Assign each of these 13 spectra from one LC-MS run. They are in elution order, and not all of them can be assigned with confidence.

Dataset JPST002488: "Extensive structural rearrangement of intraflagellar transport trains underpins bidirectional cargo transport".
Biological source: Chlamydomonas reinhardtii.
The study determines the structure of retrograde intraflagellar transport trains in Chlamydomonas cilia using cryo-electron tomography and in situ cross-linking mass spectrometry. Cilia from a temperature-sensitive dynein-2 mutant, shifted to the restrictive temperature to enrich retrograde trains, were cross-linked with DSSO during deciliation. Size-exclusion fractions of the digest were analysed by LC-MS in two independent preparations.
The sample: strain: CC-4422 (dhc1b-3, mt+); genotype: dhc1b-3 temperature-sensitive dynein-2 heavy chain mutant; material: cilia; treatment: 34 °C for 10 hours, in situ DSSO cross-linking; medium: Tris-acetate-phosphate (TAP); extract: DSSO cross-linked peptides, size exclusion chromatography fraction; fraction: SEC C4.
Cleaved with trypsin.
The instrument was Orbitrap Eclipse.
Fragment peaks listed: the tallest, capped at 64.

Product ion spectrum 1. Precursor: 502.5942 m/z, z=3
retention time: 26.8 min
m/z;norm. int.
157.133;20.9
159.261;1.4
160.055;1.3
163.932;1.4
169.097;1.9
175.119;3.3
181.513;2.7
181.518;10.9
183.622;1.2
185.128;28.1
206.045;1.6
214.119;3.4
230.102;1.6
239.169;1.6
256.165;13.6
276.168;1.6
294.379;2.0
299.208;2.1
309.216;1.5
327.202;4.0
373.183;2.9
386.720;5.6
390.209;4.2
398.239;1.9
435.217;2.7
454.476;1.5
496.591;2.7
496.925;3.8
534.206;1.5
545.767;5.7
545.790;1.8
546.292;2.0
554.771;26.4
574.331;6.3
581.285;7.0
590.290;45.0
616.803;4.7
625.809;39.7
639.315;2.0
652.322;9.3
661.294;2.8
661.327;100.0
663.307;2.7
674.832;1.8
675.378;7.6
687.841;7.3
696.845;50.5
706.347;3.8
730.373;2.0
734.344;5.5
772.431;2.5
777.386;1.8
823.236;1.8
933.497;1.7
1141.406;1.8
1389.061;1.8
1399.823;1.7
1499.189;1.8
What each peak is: no ion series assigned
Peptide call: unassigned

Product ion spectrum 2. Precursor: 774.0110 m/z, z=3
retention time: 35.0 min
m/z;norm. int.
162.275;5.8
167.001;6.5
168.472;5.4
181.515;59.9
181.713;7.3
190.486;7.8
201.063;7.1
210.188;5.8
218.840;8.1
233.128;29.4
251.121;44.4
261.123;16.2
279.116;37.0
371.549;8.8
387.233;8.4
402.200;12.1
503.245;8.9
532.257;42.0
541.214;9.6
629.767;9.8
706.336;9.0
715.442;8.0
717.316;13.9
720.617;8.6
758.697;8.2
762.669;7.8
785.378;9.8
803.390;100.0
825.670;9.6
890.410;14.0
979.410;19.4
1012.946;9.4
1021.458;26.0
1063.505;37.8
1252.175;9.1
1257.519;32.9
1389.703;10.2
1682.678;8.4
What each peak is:
706.336	y(6)
803.390	y(7)
402.200	y(7)²⁺
1063.505	y(9)
532.257	y(9)²⁺
890.410	y(17)²⁺
1021.458	y(19)²⁺
279.116	b(2)
541.214	b(4)
1257.519	b(12)
785.378	y(7)-H2O
1012.946	y(19)-NH3²⁺
251.121	a(2)
233.128	internal PY-CO
261.123	internal PY
Peptide call: MFFDGSKDGSGQPYPTSEQNK
Certainty: probable

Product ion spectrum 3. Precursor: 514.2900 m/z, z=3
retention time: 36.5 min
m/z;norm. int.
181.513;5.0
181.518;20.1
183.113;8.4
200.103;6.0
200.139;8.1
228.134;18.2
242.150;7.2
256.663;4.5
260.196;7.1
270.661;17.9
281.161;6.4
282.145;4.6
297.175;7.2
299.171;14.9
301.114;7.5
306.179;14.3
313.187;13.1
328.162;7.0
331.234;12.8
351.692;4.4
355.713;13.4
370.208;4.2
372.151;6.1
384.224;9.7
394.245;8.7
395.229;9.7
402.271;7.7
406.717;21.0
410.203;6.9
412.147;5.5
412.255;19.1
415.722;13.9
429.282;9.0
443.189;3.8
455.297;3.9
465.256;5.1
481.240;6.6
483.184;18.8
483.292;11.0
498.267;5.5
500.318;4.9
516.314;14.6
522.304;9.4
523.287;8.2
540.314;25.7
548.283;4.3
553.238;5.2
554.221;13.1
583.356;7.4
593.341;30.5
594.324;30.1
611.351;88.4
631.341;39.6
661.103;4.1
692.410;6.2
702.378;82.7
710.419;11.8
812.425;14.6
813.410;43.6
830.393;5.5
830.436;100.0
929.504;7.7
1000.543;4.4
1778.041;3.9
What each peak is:
260.196	y(2)
331.234	y(3)
402.271	y(4)
516.314	y(5)
631.341	y(6)
702.378	y(7)
351.692	y(7)²⁺
830.436	y(8)
415.722	y(8)²⁺
929.504	y(9)
465.256	y(9)²⁺
1000.543	y(10)
228.134	b(2)
299.171	b(3)
412.255	b(4)
540.314	b(5)
611.351	b(6)
710.419	b(7)
812.425	y(8)-H2O
813.410	y(8)-NH3
406.717	y(8)-H2O²⁺
281.161	b(3)-H2O
282.145	b(3)-NH3
394.245	b(4)-H2O
395.229	b(4)-NH3
522.304	b(5)-H2O
523.287	b(5)-NH3
593.341	b(6)-H2O
594.324	b(6)-NH3
692.410	b(7)-H2O
200.139	a(2)
583.356	a(6)
200.103	internal QA
242.150	internal LQ
301.114	internal ADN
313.187	internal ALQ
370.208	internal AVQA
372.151	internal ADNA
384.224	internal ALQA
Peptide call: QVALQAVQADNAALK with an M+1 precursor
Certainty: probable

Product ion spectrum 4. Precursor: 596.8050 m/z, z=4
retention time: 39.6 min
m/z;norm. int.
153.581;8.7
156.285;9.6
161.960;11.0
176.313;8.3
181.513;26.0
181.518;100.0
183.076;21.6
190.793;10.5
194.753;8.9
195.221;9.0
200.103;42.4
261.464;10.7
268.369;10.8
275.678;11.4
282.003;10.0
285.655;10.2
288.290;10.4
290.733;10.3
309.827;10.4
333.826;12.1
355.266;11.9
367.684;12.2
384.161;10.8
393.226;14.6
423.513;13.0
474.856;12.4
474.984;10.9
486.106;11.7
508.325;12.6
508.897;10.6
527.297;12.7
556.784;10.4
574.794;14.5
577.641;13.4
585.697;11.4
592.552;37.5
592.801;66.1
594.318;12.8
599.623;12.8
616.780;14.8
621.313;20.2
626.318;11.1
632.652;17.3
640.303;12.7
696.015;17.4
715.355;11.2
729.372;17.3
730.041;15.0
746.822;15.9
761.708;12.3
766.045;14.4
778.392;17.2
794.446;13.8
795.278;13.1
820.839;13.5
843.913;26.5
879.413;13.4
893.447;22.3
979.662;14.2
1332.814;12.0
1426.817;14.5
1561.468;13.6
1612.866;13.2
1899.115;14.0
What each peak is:
794.446	y(6)
778.392	y(13)²⁺
843.913	y(14)²⁺
893.447	y(15)²⁺
696.015	y(18)³⁺
200.103	b(2)
183.076	b(2)-NH3
592.552	precursor-NH3⁴⁺
592.801	precursor-NH3⁴⁺ M+1
Peptide call: AQVTAQVMGDMKSDKTIEYIR
Certainty: probable
Protein: Kinesin motor domain-containing protein (CHLRE_12g546100v5, A0A2K3D6I6)

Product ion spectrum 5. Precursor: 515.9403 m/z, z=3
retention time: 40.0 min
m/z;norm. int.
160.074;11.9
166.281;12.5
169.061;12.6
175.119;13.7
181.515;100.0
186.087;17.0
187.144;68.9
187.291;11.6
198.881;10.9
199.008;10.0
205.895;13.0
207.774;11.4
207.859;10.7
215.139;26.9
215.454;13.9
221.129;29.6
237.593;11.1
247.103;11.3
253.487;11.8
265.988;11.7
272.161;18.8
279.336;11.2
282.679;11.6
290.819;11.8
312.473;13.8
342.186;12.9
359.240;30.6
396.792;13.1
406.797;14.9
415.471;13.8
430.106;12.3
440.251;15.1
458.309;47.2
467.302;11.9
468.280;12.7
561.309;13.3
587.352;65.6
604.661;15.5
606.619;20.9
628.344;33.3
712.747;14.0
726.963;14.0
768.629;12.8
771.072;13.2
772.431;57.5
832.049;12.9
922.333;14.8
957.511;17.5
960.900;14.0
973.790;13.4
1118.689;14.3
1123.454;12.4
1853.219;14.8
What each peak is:
175.119	y(1)
359.240	y(3)
458.309	y(4)
587.352	y(5)
772.431	y(7)
957.511	y(9)
215.139	b(2)
272.161	b(3)
440.251	b(5)-H2O
187.144	a(2)
Peptide call: TLGVSMGQGQEVIAR
Certainty: secure

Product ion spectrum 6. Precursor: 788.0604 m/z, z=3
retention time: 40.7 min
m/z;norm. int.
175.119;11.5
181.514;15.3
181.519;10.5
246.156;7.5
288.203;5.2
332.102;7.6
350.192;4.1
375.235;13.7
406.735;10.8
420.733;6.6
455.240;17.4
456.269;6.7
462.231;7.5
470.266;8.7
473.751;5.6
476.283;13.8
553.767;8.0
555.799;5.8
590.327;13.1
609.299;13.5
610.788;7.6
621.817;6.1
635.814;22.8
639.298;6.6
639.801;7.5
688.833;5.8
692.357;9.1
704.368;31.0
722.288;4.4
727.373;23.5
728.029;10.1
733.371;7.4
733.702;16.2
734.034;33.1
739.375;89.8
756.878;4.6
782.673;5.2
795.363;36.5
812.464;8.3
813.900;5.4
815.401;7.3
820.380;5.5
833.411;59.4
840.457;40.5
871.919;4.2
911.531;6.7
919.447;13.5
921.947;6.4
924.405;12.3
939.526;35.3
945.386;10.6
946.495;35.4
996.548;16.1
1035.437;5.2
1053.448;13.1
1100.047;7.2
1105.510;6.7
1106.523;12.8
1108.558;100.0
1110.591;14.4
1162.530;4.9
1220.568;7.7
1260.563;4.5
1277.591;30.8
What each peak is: no ion series assigned
Peptide call: unidentified

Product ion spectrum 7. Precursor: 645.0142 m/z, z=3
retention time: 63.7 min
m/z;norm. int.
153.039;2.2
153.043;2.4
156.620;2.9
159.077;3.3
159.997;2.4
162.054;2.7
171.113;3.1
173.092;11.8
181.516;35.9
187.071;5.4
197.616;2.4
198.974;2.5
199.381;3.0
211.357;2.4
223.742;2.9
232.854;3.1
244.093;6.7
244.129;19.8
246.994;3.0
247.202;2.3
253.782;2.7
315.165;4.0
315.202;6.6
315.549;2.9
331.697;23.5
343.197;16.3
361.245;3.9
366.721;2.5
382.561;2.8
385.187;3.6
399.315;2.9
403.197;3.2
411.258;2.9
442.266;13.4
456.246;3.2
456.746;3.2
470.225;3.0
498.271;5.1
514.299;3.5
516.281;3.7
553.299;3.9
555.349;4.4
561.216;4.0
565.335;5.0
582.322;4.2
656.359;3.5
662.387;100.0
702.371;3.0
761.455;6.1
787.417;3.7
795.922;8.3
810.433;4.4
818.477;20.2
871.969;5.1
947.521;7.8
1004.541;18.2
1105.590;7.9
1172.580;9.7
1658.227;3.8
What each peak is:
361.245	y(3)
565.335	y(5)
662.387	y(6)
331.697	y(6)²⁺
761.455	y(7)
818.477	y(8)
947.521	y(9)
1004.541	y(10)
1105.590	y(11)
553.299	y(11)²⁺
795.922	y(16)²⁺
173.092	b(2)
244.129	b(3)
343.197	b(4)
442.266	b(5)
555.349	b(6)
1172.580	b(13)
871.969	y(18)-H2O²⁺
810.433	b(9)-H2O
315.202	a(4)
159.077	internal SA
171.113	internal AV
187.071	internal GE
244.093	internal GEG
403.197	internal PGFT
516.281	internal PGFTL
Peptide call: TAAVVLDSATGEGVPGFTLK
Certainty: secure
Protein: EF-hand domain-containing protein (CHLRE_16g652400v5, A0A2K3CSY2)

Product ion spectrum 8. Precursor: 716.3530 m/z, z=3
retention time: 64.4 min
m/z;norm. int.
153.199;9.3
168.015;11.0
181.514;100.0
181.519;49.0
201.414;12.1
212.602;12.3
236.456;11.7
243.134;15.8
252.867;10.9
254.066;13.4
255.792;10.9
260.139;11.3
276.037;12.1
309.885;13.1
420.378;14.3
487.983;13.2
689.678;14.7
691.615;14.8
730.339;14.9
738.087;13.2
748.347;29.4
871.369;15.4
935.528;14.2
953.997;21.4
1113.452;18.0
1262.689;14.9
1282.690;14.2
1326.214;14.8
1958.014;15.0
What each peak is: no ion series assigned
Peptide call: not identified

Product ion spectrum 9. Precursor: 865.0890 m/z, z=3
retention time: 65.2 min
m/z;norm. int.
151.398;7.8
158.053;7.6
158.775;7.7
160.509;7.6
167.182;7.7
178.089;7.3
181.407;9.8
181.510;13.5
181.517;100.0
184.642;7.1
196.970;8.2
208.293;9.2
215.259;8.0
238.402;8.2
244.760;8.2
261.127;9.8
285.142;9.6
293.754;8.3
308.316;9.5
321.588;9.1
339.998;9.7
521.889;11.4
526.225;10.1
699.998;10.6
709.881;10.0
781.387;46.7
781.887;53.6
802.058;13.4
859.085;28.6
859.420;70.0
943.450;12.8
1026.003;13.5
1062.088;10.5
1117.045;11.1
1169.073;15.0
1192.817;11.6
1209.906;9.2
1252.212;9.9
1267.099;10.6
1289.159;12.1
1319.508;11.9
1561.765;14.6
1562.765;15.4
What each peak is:
943.450	y(7)
1561.765	y(13)
781.387	y(13)²⁺
1026.003	y(18)²⁺
1169.073	y(21)²⁺
1117.045	y(20)-NH3²⁺
526.225	b(5)-NH3
859.085	precursor-H2O³⁺
859.420	precursor-NH3³⁺
781.887	y(13)²⁺ M+1
1562.765	y(13) M+1
Peptide call: QQSQASTSTLPGDLHVDYTEFLR
Certainty: uncertain

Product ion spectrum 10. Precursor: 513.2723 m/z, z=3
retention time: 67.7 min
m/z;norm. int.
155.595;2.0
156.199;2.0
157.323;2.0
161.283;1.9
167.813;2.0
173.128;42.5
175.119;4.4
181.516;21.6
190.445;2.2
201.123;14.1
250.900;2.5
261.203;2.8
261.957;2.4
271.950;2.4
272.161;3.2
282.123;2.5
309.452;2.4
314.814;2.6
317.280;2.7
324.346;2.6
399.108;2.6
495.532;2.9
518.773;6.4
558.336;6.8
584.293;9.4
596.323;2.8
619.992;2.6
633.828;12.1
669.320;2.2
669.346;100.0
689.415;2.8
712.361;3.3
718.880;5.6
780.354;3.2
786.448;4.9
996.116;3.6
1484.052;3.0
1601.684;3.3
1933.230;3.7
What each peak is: no ion series assigned
Peptide call: none found

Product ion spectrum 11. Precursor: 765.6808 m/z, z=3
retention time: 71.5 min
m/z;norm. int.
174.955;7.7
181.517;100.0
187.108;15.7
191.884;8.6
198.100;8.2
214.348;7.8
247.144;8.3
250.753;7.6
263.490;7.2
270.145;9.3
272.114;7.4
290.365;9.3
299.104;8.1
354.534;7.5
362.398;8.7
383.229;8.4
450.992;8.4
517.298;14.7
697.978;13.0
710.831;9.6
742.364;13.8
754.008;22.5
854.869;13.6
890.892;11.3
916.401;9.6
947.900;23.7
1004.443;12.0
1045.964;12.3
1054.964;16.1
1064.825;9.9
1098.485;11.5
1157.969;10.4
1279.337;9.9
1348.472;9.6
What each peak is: no ion series assigned
Peptide call: unidentified

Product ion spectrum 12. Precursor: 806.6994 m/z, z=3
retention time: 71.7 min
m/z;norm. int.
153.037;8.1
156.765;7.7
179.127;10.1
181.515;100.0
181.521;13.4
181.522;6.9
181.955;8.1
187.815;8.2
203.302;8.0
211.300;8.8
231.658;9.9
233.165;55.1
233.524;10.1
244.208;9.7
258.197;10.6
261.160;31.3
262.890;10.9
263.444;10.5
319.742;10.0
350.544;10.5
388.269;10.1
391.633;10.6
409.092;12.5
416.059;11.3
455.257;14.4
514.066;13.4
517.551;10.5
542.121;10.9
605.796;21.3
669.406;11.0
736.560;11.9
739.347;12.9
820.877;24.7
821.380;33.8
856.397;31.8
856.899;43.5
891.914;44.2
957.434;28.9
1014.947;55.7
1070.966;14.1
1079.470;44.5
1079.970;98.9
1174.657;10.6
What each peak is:
739.347	y(13)²⁺
820.877	y(14)²⁺
856.397	y(15)²⁺
891.914	y(16)²⁺
957.434	y(17)²⁺
1014.947	y(18)²⁺
1079.470	y(19)²⁺
261.160	b(2)
1070.966	y(19)-NH3²⁺
233.165	a(2)
821.380	y(14)²⁺ M+1
856.899	y(15)²⁺ M+1
1079.970	y(19)²⁺ M+1
Peptide call: LFEDMAAYDATAERDMAVWGR
Certainty: probable
Protein: Flagellar radial spoke protein 2 (RSP2, Q6UBQ3)

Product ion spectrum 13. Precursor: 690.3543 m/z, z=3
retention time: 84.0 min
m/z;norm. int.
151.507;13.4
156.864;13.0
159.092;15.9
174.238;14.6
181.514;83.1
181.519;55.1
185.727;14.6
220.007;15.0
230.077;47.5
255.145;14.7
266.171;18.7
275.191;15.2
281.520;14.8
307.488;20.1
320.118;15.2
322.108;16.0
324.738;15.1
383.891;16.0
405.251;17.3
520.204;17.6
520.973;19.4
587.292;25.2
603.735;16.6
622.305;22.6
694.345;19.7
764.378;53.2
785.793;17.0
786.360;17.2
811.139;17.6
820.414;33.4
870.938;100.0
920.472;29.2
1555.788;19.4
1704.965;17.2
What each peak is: no ion series assigned
Peptide call: unassigned